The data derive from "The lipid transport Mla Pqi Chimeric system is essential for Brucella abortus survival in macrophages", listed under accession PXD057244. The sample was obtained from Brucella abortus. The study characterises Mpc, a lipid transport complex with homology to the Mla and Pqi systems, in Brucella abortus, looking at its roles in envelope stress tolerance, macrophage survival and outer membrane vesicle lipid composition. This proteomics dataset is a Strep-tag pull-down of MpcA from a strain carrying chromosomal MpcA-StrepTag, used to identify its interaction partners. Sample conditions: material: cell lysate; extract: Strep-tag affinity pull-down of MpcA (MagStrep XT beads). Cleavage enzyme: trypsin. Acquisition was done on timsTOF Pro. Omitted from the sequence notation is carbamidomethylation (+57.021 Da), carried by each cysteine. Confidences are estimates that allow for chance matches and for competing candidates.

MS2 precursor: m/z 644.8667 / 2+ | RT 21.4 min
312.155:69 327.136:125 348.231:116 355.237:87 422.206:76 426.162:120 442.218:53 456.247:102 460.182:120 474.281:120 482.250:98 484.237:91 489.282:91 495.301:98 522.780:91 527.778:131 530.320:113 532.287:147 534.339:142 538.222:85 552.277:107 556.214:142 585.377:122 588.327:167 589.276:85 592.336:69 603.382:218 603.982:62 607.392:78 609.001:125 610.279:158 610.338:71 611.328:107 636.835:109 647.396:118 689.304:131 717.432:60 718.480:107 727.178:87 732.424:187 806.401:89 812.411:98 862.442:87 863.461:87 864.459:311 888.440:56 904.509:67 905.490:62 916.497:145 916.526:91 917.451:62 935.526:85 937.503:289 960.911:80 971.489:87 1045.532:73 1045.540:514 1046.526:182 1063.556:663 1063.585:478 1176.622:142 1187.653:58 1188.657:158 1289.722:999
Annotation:
mz,ion
603.382,y6
732.424,y7 +E
863.461,y8 +M
588.327,y11 2+ +LQA
355.237,b3 +LLQ
585.377,y6-H2O
916.497,y9-H2O
1045.532,y10-NH3
522.780,y10-H2O 2+
Best candidate: LLQAMEATGVKK (0.90)
Elemental formula: C56H101N15O17S
Precursor mass error: -2.5 ppm
Backbone bonds with an ion: 5 of 11
Source protein: UDP-glucose 4-epimerase (galE-1, F8WJQ7)
Organism: Brucella abortus
Order taken from the database: L2-Q3, A7-K12